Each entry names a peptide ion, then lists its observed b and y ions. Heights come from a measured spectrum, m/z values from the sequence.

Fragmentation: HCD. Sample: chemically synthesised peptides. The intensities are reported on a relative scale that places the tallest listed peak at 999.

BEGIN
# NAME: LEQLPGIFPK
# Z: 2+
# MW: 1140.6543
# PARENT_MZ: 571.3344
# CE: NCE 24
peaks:
> m/z: 147.113; Int: 13 y1
> m/z: 243.134; Int: 400 b2
> m/z: 244.166; Int: 119 y2
> m/z: 329.700; Int: 79 y6++
> m/z: 371.193; Int: 542 b3
> m/z: 386.242; Int: 6 y7++
> m/z: 391.234; Int: 136 y3
> m/z: 450.271; Int: 129 y8++
> m/z: 484.277; Int: 171 b4
> m/z: 504.318; Int: 6 y4
> m/z: 514.792; Int: 46 y9++
> m/z: 561.340; Int: 40 y5
> m/z: 581.329; Int: 8 b5
> m/z: 638.351; Int: 8 b6
> m/z: 658.392; Int: 999 y6
> m/z: 751.435; Int: 27 b7
> m/z: 771.476; Int: 235 y7
> m/z: 898.503; Int: 33 b8
> m/z: 899.535; Int: 393 y8
> m/z: 995.556; Int: 3 b9
> m/z: 1028.578; Int: 40 y9
END

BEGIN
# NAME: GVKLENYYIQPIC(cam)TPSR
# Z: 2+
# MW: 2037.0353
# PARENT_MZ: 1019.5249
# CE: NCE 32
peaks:
> m/z: 157.097; Int: 20 b2
> m/z: 175.119; Int: 52 y1
> m/z: 262.151; Int: 7 y2
> m/z: 285.192; Int: 65 b3
> m/z: 359.204; Int: 172 y3
> m/z: 398.276; Int: 280 b4
> m/z: 460.251; Int: 110 y4
> m/z: 527.319; Int: 154 b5
> m/z: 620.282; Int: 131 y5
> m/z: 641.362; Int: 49 b6
> m/z: 733.366; Int: 46 y6
> m/z: 804.425; Int: 102 b7
> m/z: 830.419; Int: 999 y7
> m/z: 932.469; Int: 34 b16++
> m/z: 941.480; Int: 227 y15++
> m/z: 958.477; Int: 566 y8
> m/z: 967.488; Int: 63 b8
> m/z: 1071.562; Int: 477 y9
> m/z: 1080.572; Int: 67 b9
> m/z: 1208.631; Int: 90 b10
> m/z: 1234.625; Int: 656 y10
> m/z: 1397.688; Int: 351 y11
> m/z: 1511.731; Int: 410 y12
> m/z: 1640.774; Int: 374 y13
> m/z: 1753.858; Int: 233 y14
> m/z: 1881.953; Int: 16 y15
END

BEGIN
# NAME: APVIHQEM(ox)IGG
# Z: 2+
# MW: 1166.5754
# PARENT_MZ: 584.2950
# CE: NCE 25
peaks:
> m/z: 133.061; Int: 71 y2
> m/z: 169.097; Int: 63 b2
> m/z: 246.145; Int: 171 y3
> m/z: 268.166; Int: 61 b3
> m/z: 381.250; Int: 31 b4
> m/z: 388.208; Int: 43 b7++
> m/z: 393.180; Int: 38 y4
> m/z: 461.726; Int: 999 b8++
> m/z: 518.268; Int: 292 b9++
> m/z: 522.223; Int: 8 y5
> m/z: 546.779; Int: 219 b10++
> m/z: 548.776; Int: 130 y10++
> m/z: 646.367; Int: 48 b6
> m/z: 650.281; Int: 23 y6
> m/z: 775.410; Int: 101 b7
> m/z: 787.340; Int: 78 y7
> m/z: 900.424; Int: 65 y8
> m/z: 922.445; Int: 528 b8
> m/z: 999.493; Int: 78 y9
> m/z: 1035.529; Int: 73 b9
> m/z: 1096.546; Int: 10 y10
END

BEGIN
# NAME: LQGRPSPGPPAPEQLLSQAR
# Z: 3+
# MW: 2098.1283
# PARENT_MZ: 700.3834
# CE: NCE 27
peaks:
> m/z: 175.119; Int: 32 y1
> m/z: 242.150; Int: 118 b2
> m/z: 246.156; Int: 29 y2
> m/z: 374.215; Int: 37 y3
> m/z: 397.219; Int: 70 b8++
> m/z: 408.240; Int: 17 y7++
> m/z: 445.746; Int: 303 b9++
> m/z: 455.272; Int: 81 b4
> m/z: 461.247; Int: 243 y4
> m/z: 494.272; Int: 273 b10++
> m/z: 521.288; Int: 999 y9++
> m/z: 529.791; Int: 500 b11++
> m/z: 574.331; Int: 284 y5
> m/z: 578.317; Int: 37 b12++
> m/z: 605.333; Int: 31 y11++
> m/z: 639.357; Int: 123 b6
> m/z: 642.838; Int: 48 b13++
> m/z: 653.859; Int: 390 y12++
> m/z: 682.370; Int: 18 y13++
> m/z: 687.415; Int: 195 y6
> m/z: 706.868; Int: 106 b14++
> m/z: 730.896; Int: 117 y14++
> m/z: 763.410; Int: 117 b15++
> m/z: 793.432; Int: 497 b8
> m/z: 815.473; Int: 168 y7
> m/z: 819.952; Int: 32 b16++
> m/z: 822.939; Int: 37 y16++
> m/z: 890.484; Int: 27 b9
> m/z: 929.500; Int: 271 y18++
> m/z: 993.529; Int: 58 y19++
> m/z: 1041.569; Int: 685 y9
> m/z: 1058.574; Int: 547 b11
> m/z: 1112.606; Int: 77 y10
> m/z: 1209.659; Int: 234 y11
> m/z: 1284.670; Int: 28 b13
END

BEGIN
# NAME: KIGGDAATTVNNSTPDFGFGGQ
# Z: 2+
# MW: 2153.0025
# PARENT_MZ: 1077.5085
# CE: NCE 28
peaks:
> m/z: 147.076; Int: 193 y1
> m/z: 204.098; Int: 98 y2
> m/z: 242.186; Int: 9 b2
> m/z: 261.119; Int: 180 y3
> m/z: 299.208; Int: 14 b3
> m/z: 356.229; Int: 10 b4
> m/z: 408.188; Int: 162 y4
> m/z: 465.209; Int: 228 y5
> m/z: 471.256; Int: 50 b5
> m/z: 542.293; Int: 55 b6
> m/z: 612.278; Int: 167 y6
> m/z: 613.330; Int: 112 b7
> m/z: 615.310; Int: 9 b13++
> m/z: 714.378; Int: 134 b8
> m/z: 727.305; Int: 20 y7
> m/z: 771.873; Int: 10 b16++
> m/z: 815.426; Int: 92 b9
> m/z: 824.357; Int: 999 y8
> m/z: 845.408; Int: 14 b17++
> m/z: 873.918; Int: 17 b18++
> m/z: 914.494; Int: 218 b10
> m/z: 925.405; Int: 125 y9
> m/z: 947.453; Int: 23 b19++
> m/z: 975.963; Int: 9 b20++
> m/z: 1004.474; Int: 11 b21++
> m/z: 1012.437; Int: 22 y10
> m/z: 1028.537; Int: 76 b11
> m/z: 1126.480; Int: 27 y11
> m/z: 1142.580; Int: 81 b12
> m/z: 1229.612; Int: 51 b13
> m/z: 1240.523; Int: 18 y12
> m/z: 1330.660; Int: 223 b14
> m/z: 1542.740; Int: 16 b16
END

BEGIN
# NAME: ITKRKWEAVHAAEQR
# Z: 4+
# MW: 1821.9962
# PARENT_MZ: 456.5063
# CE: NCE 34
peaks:
> m/z: 175.119; Int: 102 y1
> m/z: 215.139; Int: 44 b2
> m/z: 250.171; Int: 6 b4++
> m/z: 252.132; Int: 8 y4++
> m/z: 287.651; Int: 13 y5++
> m/z: 303.178; Int: 319 y2
> m/z: 314.219; Int: 9 b5++
> m/z: 356.180; Int: 497 y6++
> m/z: 405.714; Int: 46 y7++
> m/z: 407.258; Int: 10 b6++
> m/z: 417.244; Int: 119 b10+++
> m/z: 432.220; Int: 169 y3
> m/z: 440.923; Int: 30 b11+++
> m/z: 441.233; Int: 64 y8++
> m/z: 464.602; Int: 17 b12+++
> m/z: 471.780; Int: 11 b7++
> m/z: 494.264; Int: 32 y12+++
> m/z: 503.257; Int: 499 y4
> m/z: 505.754; Int: 26 y9++
> m/z: 507.298; Int: 62 b8++
> m/z: 507.616; Int: 8 b13+++
> m/z: 536.962; Int: 312 y13+++
> m/z: 556.832; Int: 238 b9++
> m/z: 570.645; Int: 999 y14+++
> m/z: 574.294; Int: 700 y5
> m/z: 598.794; Int: 19 y10++
> m/z: 625.362; Int: 109 b10++
> m/z: 627.430; Int: 12 b5
> m/z: 660.880; Int: 6 b11++
> m/z: 662.841; Int: 18 y11++
> m/z: 696.399; Int: 8 b12++
> m/z: 711.353; Int: 203 y6
> m/z: 740.892; Int: 6 y12++
> m/z: 810.422; Int: 21 y7
> m/z: 881.459; Int: 17 y8
> m/z: 1013.589; Int: 5 b8
> m/z: 1112.657; Int: 10 b9
END

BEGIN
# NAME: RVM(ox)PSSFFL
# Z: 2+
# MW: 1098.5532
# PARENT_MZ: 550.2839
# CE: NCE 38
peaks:
> m/z: 132.102; Int: 406 y1
> m/z: 279.170; Int: 432 y2
> m/z: 403.212; Int: 422 b3
> m/z: 587.297; Int: 131 b5
> m/z: 674.329; Int: 628 b6
> m/z: 821.397; Int: 999 b7
> m/z: 968.466; Int: 211 b8
END

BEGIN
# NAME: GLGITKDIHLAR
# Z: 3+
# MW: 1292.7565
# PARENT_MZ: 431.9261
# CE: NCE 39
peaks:
> m/z: 171.113; Int: 501 b2
> m/z: 175.119; Int: 660 y1
> m/z: 228.134; Int: 226 b3
> m/z: 246.156; Int: 262 y2
> m/z: 248.653; Int: 469 y4++
> m/z: 305.195; Int: 85 y5++
> m/z: 359.240; Int: 544 y3
> m/z: 362.709; Int: 122 y6++
> m/z: 426.756; Int: 231 y7++
> m/z: 468.269; Int: 40 b9++
> m/z: 477.280; Int: 299 y8++
> m/z: 496.299; Int: 600 y4
> m/z: 562.333; Int: 91 y10++
> m/z: 609.383; Int: 706 y5
> m/z: 724.410; Int: 999 y6
> m/z: 852.505; Int: 225 y7
> m/z: 953.553; Int: 263 y8
END

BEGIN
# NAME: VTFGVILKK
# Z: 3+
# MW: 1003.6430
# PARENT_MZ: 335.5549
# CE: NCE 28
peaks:
> m/z: 147.113; Int: 153 y1
> m/z: 194.650; Int: 4 y3++
> m/z: 201.123; Int: 135 b2
> m/z: 251.192; Int: 27 y4++
> m/z: 275.208; Int: 372 y2
> m/z: 300.726; Int: 32 y5++
> m/z: 329.237; Int: 57 y6++
> m/z: 388.292; Int: 359 y3
> m/z: 402.771; Int: 215 y7++
> m/z: 405.213; Int: 80 b4
> m/z: 453.295; Int: 54 y8++
> m/z: 501.376; Int: 384 y4
> m/z: 504.282; Int: 11 b5
> m/z: 600.444; Int: 154 y5
> m/z: 657.466; Int: 999 y6
> m/z: 804.534; Int: 88 y7
END

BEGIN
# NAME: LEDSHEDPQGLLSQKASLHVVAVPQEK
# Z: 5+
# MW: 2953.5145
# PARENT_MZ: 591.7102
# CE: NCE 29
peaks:
> m/z: 147.113; Int: 171 y1
> m/z: 243.134; Int: 547 b2
> m/z: 276.155; Int: 99 y2
> m/z: 356.151; Int: 53 b6++
> m/z: 358.161; Int: 28 b3
> m/z: 404.214; Int: 31 y3
> m/z: 413.664; Int: 269 b7++
> m/z: 435.258; Int: 39 y8++
> m/z: 469.277; Int: 29 y13+++
> m/z: 501.267; Int: 999 y4
> m/z: 503.788; Int: 141 y9++
> m/z: 526.220; Int: 44 b9++
> m/z: 540.974; Int: 115 y15+++
> m/z: 554.731; Int: 146 b10++
> m/z: 578.668; Int: 174 y16+++
> m/z: 582.252; Int: 38 b5
> m/z: 600.335; Int: 181 y5
> m/z: 603.846; Int: 30 y11++
> m/z: 635.370; Int: 367 y18+++
> m/z: 639.364; Int: 147 y12++
> m/z: 667.815; Int: 44 b12++
> m/z: 671.372; Int: 593 y6
> m/z: 696.012; Int: 83 b19+++
> m/z: 703.412; Int: 125 y13++
> m/z: 710.407; Int: 450 y20+++
> m/z: 767.441; Int: 60 y14++
> m/z: 770.441; Int: 759 y7
> m/z: 785.736; Int: 61 b22+++
> m/z: 810.957; Int: 288 y15++
> m/z: 826.321; Int: 227 b7
> m/z: 867.499; Int: 156 y16++
> m/z: 869.509; Int: 182 y8
> m/z: 918.442; Int: 114 b17++
> m/z: 952.552; Int: 64 y18++
> m/z: 1108.454; Int: 78 b10
END

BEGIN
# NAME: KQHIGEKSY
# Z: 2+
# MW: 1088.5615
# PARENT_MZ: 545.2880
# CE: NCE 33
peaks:
> m/z: 182.081; Int: 999 y1
> m/z: 257.161; Int: 249 b2
> m/z: 269.113; Int: 710 y2
> m/z: 394.220; Int: 378 b3
> m/z: 397.208; Int: 293 y3
> m/z: 411.235; Int: 441 b7++
> m/z: 417.211; Int: 212 y7++
> m/z: 454.751; Int: 705 b8++
> m/z: 507.304; Int: 488 b4
> m/z: 583.272; Int: 563 y5
> m/z: 693.368; Int: 425 b6
> m/z: 696.356; Int: 308 y6
> m/z: 821.463; Int: 304 b7
> m/z: 833.415; Int: 914 y7
> m/z: 961.474; Int: 166 y8
END